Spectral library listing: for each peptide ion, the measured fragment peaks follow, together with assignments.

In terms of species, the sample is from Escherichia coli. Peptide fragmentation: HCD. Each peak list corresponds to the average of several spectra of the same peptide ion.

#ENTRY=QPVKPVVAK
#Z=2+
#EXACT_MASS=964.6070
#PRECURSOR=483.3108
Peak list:
129.102:999 y1-H2O, 84.081:733 imm. K-NH3, 72.081:324 imm. V
147.113:285 y1, 70.065:254 imm. P, 130.086:235 y1-NH3
218.150:176 y2, 474.307:155 p-H2O²⁺, 208.108:145 b2-H2O
474.801:136 p-NH3²⁺, 110.071:100, 197.128:91 internal-PV
513.339:85 y5, 169.133:84 internal-PV-CO, 302.203:80
183.149:78, 351.737:76, 228.170:67 internal-VK
296.197:63 internal-PVV, 317.218:58 y3, 632.377:47 b6-NH3
175.119:46, 200.139:45 y2-H2O, 337.720:44
180.113:44, 181.097:42, 101.107:41 imm. K
209.092:40 b2-NH3, 84.045:39 imm. Q-NH3, 367.234:32 internal-PVVA
387.255:30, 86.096:30, 157.097:30
282.918:26, 730.462:25 b7-H2O, 435.271:24 b4-H2O
631.392:24 b6-H2O, 101.071:24 a1, 331.197:24
388.219:23, 489.267:22, 641.434:22 y6
83.060:22, 143.118:19, 316.199:19 b6-H2O²⁺
82.053:18, 120.081:18, 604.381:18
89.071:17, 672.374:17, 115.087:17
702.458:17, 211.144:17, 495.328:17
200.102:16, 731.448:16 b7-NH3, 155.118:16
201.123:16 y2-NH3, 737.371:16, 703.442:15
96.391:15, 603.397:15, 740.500:14 y7
155.081:14
ID confidence: 99%

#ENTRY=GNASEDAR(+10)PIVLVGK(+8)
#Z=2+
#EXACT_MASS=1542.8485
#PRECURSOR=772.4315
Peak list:
129.102:999, 90.095:904, 110.071:881
137.116:770 y1-H2O, 212.148:738 y2, 136.076:472
172.071:460 b2, 155.127:381 y1, 137.103:357
1205.649:257 a12, 120.081:254, 159.091:250
1120.561:239 b11, 311.216:237 y3, 1092.566:226 a11
194.137:226 y2-H2O, 186.087:203, 167.092:195
1304.717:193, 101.071:185, 130.086:179
1233.645:175 b12, 185.127:174, 127.050:159
811.355:153 b8, 141.066:139, 147.112:137
1021.492:134 b10, 226.118:131, 102.055:129 imm. E
155.081:124, 199.144:120, 243.108:118 b3
993.495:116 a10, 155.045:115 b2-NH3, 183.149:111
970.650:111 y9, 213.098:110, 175.119:110
211.144:102, 185.165:102, 171.112:97
143.118:95, 127.087:91, 310.212:89 internal-PIV
159.076:83, 251.150:82, 221.128:81
91.054:81, 200.103:80, 141.102:79
171.149:79, 187.144:79, 660.441:77
632.446:77, 169.061:72, 173.092:71
270.181:71 internal-LVG, 240.134:71, 129.066:70
284.123:70, 197.128:70, 315.166:69
158.092:69
ID confidence: 98%

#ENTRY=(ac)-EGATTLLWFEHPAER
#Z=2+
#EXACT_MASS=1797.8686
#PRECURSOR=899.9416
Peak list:
1071.498:999 y8, 303.440:909, 597.288:637 b6-H2O
1184.582:622 y9, 885.420:603 y7, 472.253:549 y4
484.204:540 b5-H2O, 466.192:483, 609.310:458 y5
1038.526:418, 175.119:344 y1, 136.076:329
129.102:317, 211.145:301, 786.902:278
615.299:276 b6, 738.349:250 y6, 890.933:238 p-H2O²⁺
120.081:228 imm. F, 183.149:215, 147.113:209
728.381:206 b7, 225.124:200, 185.165:179
1297.639:171, 974.492:163, 890.414:140
197.128:137 internal-TL-H2O, 300.120:131 b3, 270.183:130
134.993:130, 1399.709:129, 298.176:125
401.164:118 b4, 215.138:103 internal-TL
ID confidence: 99%